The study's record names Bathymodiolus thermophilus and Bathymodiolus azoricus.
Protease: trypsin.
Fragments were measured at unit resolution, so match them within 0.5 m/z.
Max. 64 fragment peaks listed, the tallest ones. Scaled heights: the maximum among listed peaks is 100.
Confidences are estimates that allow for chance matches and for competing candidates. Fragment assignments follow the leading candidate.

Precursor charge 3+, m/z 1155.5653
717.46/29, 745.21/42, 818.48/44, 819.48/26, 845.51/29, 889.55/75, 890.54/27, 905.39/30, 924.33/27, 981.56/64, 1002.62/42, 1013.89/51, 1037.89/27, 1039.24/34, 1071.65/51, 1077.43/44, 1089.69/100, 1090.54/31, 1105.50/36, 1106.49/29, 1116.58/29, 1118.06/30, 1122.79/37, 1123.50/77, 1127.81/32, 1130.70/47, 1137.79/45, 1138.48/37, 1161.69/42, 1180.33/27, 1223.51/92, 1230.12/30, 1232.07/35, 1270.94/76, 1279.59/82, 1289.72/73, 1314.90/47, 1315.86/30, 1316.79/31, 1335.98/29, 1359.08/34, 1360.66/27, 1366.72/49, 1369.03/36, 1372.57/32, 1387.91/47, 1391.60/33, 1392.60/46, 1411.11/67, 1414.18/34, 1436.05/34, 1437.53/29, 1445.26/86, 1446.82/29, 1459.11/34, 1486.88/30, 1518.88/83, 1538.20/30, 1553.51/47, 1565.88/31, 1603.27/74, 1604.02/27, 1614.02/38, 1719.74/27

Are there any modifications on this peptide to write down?
No.

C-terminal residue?
Lysine (K)

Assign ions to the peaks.
1089.69 = y11 | 1445.26 = y29++ | 889.55 = y9 | 1289.72 = y13 | 1130.70 = y22++ | 1387.91 = y28++ | 1553.51 = b31++ | 818.48 = y8 | 1002.62 = y10 | 1232.07 = b24++ | 1039.24 = b20++ | 1359.08 = y27++ | 1391.60 = b14 | 1090.54 = y11 13C | 1118.06 = y33+++ | 717.46 = y7 | 890.54 = y9 13C | 924.33 = b18++ | 1037.89 = y20++

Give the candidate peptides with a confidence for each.
IFSEVDGASNGQGELKDVDDVEASLATANTAVNK, 0.99